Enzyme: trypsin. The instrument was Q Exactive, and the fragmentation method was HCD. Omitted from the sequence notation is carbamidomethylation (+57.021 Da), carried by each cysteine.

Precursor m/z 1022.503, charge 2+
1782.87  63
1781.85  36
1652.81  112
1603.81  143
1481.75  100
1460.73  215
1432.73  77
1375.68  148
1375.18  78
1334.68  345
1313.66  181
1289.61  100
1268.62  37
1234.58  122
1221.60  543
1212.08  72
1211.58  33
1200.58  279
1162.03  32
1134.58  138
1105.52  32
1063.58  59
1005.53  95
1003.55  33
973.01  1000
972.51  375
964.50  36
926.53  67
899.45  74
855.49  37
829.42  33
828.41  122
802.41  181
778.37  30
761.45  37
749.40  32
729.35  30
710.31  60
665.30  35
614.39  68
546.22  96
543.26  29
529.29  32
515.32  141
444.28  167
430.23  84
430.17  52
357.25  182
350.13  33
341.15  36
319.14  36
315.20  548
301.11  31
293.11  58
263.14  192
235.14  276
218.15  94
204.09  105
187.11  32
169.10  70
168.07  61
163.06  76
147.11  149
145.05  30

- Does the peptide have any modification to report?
  No reportable modification.

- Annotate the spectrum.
  * 147.11 = y1 +K
* 357.25 = y3 +PL
* 444.28 = y4 +S
* 515.32 = y5 +A
* 614.39 = y6 +V
* 761.45 = y7 +F
* 1005.53 = y9 +DE
* 1221.60 = y11 +SE
* 1334.68 = y12 +L
* 1481.75 = y13 +F
* 1652.81 = y15 +GN
* 1781.85 = y16 +E
* 263.14 = b2 +VY
* 710.31 = b6
* 546.22 = b5-NH3
* 235.14 = a2
* 301.11 = internal EGN
* 319.14 = internal GNF
* 350.13 = internal YEG
* 1782.87 = y16 M+1

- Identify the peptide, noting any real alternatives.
  VYEGNFLSEDEFVASPLK
P(correct): 0.99

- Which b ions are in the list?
  b2 and b6.

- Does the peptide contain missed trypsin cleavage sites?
  Zero.

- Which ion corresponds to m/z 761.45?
  m/z 761.45: y7, the last 7 residues (FVASPLK), charge 1+.

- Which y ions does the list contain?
  y1, y3, y4, y5, y6, y7, y9, y11, y12, y13, y15 and y16.